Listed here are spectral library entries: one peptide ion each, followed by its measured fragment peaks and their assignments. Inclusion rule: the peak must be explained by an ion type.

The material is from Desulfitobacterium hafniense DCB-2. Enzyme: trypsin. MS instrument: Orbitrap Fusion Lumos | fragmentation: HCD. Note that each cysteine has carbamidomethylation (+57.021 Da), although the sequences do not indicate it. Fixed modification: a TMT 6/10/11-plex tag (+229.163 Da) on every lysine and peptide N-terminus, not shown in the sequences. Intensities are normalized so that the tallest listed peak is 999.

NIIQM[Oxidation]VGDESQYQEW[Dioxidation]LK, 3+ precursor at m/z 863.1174
101.072 107 immonium Q
136.077 336 immonium Y
173.057 96 internal-GD
199.073 58 internal-ES-H2O
216.099 120 internal-SQ
217.083 51 internal-ES
230.172 480 tag ion
245.078 79 internal-DE
258.110 52 internal-QE
272.126 87 internal-VGD
276.103 55 internal-QM[Oxidation]
292.131 103 internal-QY
302.101 50 internal-GDE
316.221 51 a1
344.216 343 b1
376.279 845 y1
429.306 244 a2
457.301 873 b2
489.364 411 y2
542.391 99 a3
570.386 926 b3
670.450 83 a4
690.408 284 y3-NH3
698.445 999 b4
707.434 345 y3
781.483 335 b5-CH4SO
818.466 86 y4-H2O
836.478 523 y4
845.482 527 b5
880.552 125 b6-CH4SO
937.573 74 b7-CH4SO
944.551 169 b6
946.527 50 y5-H2O
947.511 188 y5-NH3
964.537 329 y5
1001.571 69 b7
1052.601 202 b8-CH4SO
1116.601 129 b8
1127.601 285 y6
1181.646 77 b9-CH4SO
1245.642 66 b9
1568.753 54 y10-H2O
Confidence: probable